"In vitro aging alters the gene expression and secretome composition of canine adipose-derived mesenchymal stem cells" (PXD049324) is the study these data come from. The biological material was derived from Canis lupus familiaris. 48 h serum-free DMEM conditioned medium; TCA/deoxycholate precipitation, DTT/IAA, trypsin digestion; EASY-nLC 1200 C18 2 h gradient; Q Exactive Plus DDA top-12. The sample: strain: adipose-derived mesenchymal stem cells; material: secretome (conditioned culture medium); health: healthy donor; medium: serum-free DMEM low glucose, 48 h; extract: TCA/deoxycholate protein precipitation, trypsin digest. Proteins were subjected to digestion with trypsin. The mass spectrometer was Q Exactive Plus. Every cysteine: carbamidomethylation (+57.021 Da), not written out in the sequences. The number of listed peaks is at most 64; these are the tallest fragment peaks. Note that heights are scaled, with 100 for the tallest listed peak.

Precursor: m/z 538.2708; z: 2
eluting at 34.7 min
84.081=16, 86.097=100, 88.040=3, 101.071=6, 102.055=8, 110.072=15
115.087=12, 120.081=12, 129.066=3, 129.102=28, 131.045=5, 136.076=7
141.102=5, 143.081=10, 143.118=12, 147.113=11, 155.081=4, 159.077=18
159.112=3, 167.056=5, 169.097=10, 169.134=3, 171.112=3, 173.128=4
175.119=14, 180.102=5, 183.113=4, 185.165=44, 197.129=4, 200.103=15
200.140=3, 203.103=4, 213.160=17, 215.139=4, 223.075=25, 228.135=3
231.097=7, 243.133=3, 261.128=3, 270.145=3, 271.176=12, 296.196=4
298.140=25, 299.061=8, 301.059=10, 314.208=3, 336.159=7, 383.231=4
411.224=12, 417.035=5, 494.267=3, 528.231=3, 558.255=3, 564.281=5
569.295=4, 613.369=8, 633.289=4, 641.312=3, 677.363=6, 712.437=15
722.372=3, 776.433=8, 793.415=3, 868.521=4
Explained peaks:
223.08 y2 +M[Oxidation]G
336.16 y3 +I
633.29 y6 +PAE
213.16 b2 +LV
314.21 b3 +T
159.08 y2-CH4SO
569.30 y6-CH4SO
296.20 b3-H2O
722.37 b7-H2O
185.17 a2
298.14 internal-EPA
411.22 internal-PAEI
558.26 internal-PAEIM[Oxidation]
86.10 imm. L/I
102.06 imm. E
Potential peptides: {"LVTEPAEIM[Oxidation]G": 0.99}
Molecular formula: C46H78N10O17S; Bond coverage: 5 of 9; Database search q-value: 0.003; Precursor neutral mass: 1074.527 Da; Order not shown by the fragments: L1-V2, P5-E7, M9-G10